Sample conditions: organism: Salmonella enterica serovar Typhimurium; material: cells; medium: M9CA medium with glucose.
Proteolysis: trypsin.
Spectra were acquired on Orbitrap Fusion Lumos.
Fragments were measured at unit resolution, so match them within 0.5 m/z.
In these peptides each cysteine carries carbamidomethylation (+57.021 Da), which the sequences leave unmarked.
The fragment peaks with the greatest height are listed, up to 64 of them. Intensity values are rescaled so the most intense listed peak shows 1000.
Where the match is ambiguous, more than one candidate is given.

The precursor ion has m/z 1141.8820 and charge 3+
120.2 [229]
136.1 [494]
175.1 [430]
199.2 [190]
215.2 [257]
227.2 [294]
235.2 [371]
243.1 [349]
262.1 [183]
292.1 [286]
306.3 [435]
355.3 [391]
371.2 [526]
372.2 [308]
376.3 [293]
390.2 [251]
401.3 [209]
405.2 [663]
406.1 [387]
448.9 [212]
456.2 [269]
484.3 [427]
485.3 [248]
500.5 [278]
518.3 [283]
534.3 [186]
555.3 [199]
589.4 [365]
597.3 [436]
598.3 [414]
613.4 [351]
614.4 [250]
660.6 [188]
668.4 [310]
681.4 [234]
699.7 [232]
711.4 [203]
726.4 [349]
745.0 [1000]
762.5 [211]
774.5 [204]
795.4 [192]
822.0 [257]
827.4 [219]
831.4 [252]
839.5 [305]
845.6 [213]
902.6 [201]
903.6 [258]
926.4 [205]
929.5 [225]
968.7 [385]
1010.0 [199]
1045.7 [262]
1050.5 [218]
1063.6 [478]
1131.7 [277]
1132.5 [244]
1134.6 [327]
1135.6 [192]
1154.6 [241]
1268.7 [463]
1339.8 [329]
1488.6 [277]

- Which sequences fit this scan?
  GAPNCLLLSDLPFMAYATPEQACENAAIVMR (almost certain)

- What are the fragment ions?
  Imm-F: 120.2
Imm-Y: 136.1
y1: 175.1
y2: 306.3
y3: 405.2
y4: 518.3
y5: 589.4
b6: 613.4
y6: 660.6
b7: 726.4
y13^2+: 745.0
y7: 774.5
y14^2+: 795.4
y15-H2O^2+: 822.0
y15^2+: 831.4
b8: 839.5
y8: 903.6
b9: 926.4
b18^2+: 968.7
y9: 1063.6
y10: 1134.6
b11: 1154.6
y13: 1488.6

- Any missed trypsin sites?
  None were missed.